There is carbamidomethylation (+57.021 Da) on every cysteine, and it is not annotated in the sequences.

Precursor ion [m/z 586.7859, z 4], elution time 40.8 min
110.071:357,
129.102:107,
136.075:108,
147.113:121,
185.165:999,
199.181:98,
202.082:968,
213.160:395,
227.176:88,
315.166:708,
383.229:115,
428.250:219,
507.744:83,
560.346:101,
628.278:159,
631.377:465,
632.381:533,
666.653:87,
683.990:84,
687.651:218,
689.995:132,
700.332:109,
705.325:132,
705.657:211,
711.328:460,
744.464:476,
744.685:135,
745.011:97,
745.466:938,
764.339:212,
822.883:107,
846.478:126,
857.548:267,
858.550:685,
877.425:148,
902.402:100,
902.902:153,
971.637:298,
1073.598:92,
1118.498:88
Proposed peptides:
* IVATGVCHTDLYHLFEGM[Oxidation]HK [90%]
Modified residues: oxidation on M18
Mass error: +0.2 ppm
Intensity explained: 32%
Precursor neutral mass: 2343.114 Da
Order not shown by the fragments: I1-V2, A3-V6, C7-Y12, F15-M18
Peak identities:
ion	m/z
Imm-H	110.071
y1-H2O	129.102
Imm-Y	136.075
y1	147.113
a2	185.165
b2	213.160
y8 2+	507.744
b18 3+	687.651
y18 3+	711.328
y6	764.339
y7	877.425
y14 2+	902.402
y14 2+ iso1	902.902
Probable co-eluting peptide: SNLLIAQATLK, charge 2, m/z 586.36; its peaks: b2 202.082, b3 315.166, b4 428.250, y6 631.377, y7 744.464, y8 857.548

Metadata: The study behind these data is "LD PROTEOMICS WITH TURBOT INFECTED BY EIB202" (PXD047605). The origin of the sample is Scophthalmus maximus. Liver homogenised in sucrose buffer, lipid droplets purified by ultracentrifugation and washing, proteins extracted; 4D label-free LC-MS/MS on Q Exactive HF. Proteolysis: trypsin. Fragmentation: HCD; instrument: Q Exactive HF.